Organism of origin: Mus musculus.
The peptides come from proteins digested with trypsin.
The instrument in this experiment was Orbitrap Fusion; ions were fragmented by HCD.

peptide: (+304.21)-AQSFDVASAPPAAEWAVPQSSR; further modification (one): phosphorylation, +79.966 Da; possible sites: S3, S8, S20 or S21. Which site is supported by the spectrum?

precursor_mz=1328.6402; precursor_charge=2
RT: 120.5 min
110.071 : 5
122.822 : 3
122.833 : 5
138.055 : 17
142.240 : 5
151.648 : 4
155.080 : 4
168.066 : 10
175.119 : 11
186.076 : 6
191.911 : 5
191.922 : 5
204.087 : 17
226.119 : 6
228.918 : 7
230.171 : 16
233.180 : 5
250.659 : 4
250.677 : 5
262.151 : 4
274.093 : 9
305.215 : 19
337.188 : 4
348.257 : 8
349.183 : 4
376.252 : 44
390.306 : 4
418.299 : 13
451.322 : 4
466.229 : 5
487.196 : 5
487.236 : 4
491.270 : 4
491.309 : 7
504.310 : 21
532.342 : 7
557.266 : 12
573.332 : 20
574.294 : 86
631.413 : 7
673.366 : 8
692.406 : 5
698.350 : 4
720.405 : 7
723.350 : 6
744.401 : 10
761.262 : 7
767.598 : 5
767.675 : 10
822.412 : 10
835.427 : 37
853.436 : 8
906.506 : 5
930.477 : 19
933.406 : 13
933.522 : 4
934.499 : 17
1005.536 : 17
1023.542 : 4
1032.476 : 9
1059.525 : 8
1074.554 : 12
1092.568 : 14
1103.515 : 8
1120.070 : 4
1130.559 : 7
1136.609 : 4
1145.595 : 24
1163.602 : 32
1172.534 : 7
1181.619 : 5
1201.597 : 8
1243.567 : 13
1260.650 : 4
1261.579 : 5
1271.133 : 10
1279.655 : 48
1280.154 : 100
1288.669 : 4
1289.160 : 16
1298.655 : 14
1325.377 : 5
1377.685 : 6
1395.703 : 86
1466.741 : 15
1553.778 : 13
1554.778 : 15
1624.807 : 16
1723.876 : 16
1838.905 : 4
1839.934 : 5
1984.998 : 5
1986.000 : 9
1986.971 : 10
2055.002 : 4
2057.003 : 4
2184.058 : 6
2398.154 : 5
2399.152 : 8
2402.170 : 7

b5 at 933.406, y16 at 1624.807 and y17 at 1723.876: consistent with S3, not with S8. ion(s): y5 at 574.294, y8 at 930.477 and y13 at 1395.703 | fits: S3 | does not fit: S20. y5 at 574.294, y8 at 930.477 and y13 at 1395.703 will fit S3 but will not fit S21. (+304.21)-AQS(+79.97)FDVASAPPAAEWAVPQSSR, with S3 as the site.

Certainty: 0.99
Marked peaks: {"1280.154": "prec-H3PO4^2+ M+1", "574.294": "y5", "1395.703": "y13", "1279.655": "prec-H3PO4^2+", "376.252": "b1", "835.427": "b5-H3PO4", "1163.602": "b9-H3PO4", "504.310": "b2", "573.332": "b3-H3PO4", "930.477": "y8", "305.215": "cleaved tag", "1005.536": "b7-H3PO4", "934.499": "b6-H3PO4", "1723.876": "y17", "1624.807": "y16", "1466.741": "y14", "1554.778": "y15 M+1", "1298.655": "y12", "1092.568": "b8-H3PO4", "1243.567": "b9-H2O", "933.406": "b5", "1553.778": "y15", "557.266": "y5-NH3", "175.119": "y1", "744.401": "y7", "1032.476": "b6", "1986.000": "b17-H3PO4 M+1", "673.366": "y6", "1059.525": "y9", "1103.515": "b7", "853.436": "y17-H2O^2+", "348.257": "a1", "1201.597": "y11", "1130.559": "y10", "1172.534": "b8-H2O", "720.405": "b4-H3PO4", "1377.685": "y13-H2O", "226.119": "int(PQ)", "466.229": "int(PPAAE)", "1261.579": "b9", "1984.998": "b17-H3PO4", "337.188": "int(APPA)", "2055.002": "y20-H3PO4", "349.183": "y3", "262.151": "y2", "698.350": "y13^2+", "1260.650": "b10-H3PO4", "1838.905": "y18"}